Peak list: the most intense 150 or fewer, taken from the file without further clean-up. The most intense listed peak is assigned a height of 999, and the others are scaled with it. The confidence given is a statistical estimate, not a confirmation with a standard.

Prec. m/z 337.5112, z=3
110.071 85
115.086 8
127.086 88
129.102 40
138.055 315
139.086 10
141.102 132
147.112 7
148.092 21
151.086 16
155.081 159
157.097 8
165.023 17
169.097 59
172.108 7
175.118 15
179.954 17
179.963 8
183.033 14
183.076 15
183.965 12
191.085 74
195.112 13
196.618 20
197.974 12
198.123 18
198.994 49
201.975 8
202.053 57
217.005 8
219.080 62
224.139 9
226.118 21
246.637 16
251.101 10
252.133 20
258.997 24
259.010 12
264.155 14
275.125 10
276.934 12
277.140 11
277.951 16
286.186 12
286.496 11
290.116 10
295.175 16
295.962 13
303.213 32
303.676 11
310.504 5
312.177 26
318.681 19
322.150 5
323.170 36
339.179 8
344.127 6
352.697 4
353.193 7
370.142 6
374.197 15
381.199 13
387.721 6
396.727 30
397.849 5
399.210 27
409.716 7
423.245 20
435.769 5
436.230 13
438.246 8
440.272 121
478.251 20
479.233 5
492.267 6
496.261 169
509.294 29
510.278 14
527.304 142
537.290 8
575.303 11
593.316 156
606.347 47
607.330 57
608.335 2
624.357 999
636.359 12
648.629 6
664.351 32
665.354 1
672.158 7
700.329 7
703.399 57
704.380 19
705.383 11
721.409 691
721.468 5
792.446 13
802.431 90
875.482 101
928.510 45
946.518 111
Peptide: AM[Oxidation]APPSHRK
Certainty: high, 99%
Alternatives: none close
Chemical formula: C42H71N15O12S
Precursor error: -1.0 ppm
Cleavages seen: 7 of 8
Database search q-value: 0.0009
Protein: Proline-, glutamic acid- and leucine-rich protein 1 (PELP1, Q8IZL8)
Protein positions: 504-512
Neutral mass: 1009.512 Da
Order taken from the database: A1-M2
Peak identities: 147.11 y1, 303.21 y2, 440.27 y3, 527.30 y4, 264.16 y4²⁺, 624.36 y5, 721.41 y6, 792.45 y7, 396.73 y7²⁺, 219.08 b2, 290.12 b3, 129.10 y1-H2O, 286.19 y2-NH3, 423.25 y3-NH3, 509.29 y4-H2O, 510.28 y4-NH3, 606.35 y5-H2O, 607.33 y5-NH3, 303.68 y5-H2O²⁺, 703.40 y6-H2O, 704.38 y6-NH3, 352.70 y6-NH3²⁺, 387.72 y7-H2O²⁺, 875.48 y8-CH4SO, 155.08 b2-CH4SO, 226.12 b3-CH4SO, 323.17 b4-CH4SO, 191.09 a2, 141.10 int. AP-CO, 169.10 int. AP, 195.11 int. PP, 322.15 int. PSH, 381.20 int. SHR, 478.25 int. PSHR, 575.30 int. PPSHR, 110.07 immonium H, 608.34 y5-NH3+i, 705.38 y6-NH3+i

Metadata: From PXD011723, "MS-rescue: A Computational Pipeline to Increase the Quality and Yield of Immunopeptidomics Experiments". Biological source: Homo sapiens. No enzymatic digestion preceded the measurement of these peptides. Mass spectrometer used: Orbitrap Fusion Lumos.